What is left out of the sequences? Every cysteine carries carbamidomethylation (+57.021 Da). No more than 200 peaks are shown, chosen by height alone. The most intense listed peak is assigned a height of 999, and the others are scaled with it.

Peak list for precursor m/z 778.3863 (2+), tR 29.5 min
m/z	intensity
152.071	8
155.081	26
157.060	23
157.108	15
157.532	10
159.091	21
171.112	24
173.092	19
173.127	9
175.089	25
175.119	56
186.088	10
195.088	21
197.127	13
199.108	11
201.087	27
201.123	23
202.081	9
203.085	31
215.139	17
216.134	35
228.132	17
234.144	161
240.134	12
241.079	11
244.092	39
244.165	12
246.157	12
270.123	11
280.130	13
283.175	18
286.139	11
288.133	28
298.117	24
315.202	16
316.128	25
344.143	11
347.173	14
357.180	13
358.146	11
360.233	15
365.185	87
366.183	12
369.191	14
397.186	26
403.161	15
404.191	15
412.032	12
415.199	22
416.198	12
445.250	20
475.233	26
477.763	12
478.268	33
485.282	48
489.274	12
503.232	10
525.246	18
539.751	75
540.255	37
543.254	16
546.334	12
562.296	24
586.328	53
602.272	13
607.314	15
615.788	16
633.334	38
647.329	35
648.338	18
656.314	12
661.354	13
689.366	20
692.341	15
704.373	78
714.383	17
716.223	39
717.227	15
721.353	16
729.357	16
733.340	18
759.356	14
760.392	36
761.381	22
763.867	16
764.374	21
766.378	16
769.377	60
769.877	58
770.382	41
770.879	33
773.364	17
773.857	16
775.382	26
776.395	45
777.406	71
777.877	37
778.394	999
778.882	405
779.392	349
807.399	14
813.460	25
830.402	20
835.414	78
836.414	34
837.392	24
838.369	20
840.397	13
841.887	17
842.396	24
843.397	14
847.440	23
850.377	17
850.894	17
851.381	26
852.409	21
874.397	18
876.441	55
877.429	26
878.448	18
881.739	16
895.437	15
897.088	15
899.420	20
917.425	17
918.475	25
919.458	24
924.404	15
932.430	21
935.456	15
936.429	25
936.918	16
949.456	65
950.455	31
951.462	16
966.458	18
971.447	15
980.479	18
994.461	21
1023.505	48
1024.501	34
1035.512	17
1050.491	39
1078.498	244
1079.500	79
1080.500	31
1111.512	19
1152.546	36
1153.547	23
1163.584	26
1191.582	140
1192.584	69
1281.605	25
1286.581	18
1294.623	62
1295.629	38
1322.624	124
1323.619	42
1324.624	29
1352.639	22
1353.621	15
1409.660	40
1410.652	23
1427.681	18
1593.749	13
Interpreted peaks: 234.144 y2 +SK, 365.185 y3 +M, 478.268 y4 +L, 607.314 y5 +E, 721.353 y6 +N, 994.461 y9 +AAM, 1286.581 y11 +YE, 562.296 b4, 633.334 b5 +A, 704.373 b6 +A, 835.414 b7 +M, 949.456 b8 +N, 475.233 b8++, 1078.498 b9 +E, 539.751 b9++, 1191.582 b10 +L, 1322.624 b11 +M, 1409.660 b12 +S, 216.134 y2-H2O, 347.173 y3-H2O, 932.430 b8-NH3, 1163.584 a10, 1294.623 a11, 769.377 prec-H2O++, 173.092 int. EA-CO, 175.089 int. AM-CO, 201.087 int. EA, 203.085 int. AM, 244.092 int. NE, 540.255 b9++ 13C, 769.877 prec-H2O++ 13C, 770.382 prec-H2O++ 13C2, 770.879 prec-H2O++ 13C3, 836.414 b7 13C, 950.455 b8 13C, 951.462 b8 13C2, 1079.500 b9 13C, 1080.500 b9 13C2, 1192.584 b10 13C, 1295.629 a11 13C, 1323.619 b11 13C, 1324.624 b11 13C2, 1410.652 b12 13C
Ranking:
  RIYEAAMNELMSK (confident, 99%)
Modifications: none
Molecular formula: C66H110N18O21S2
Mass error: +3.0 ppm
Intensity explained: 35%
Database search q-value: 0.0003
Observed mass: 1554.758 Da

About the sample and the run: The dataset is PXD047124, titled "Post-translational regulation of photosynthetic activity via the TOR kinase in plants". Sample origin: Nicotiana benthamiana. Sample conditions: material: leaf; treatment: vehicle (DMSO). The proteins had been digested by trypsin. Instrument and fragmentation method: Q Exactive, HCD.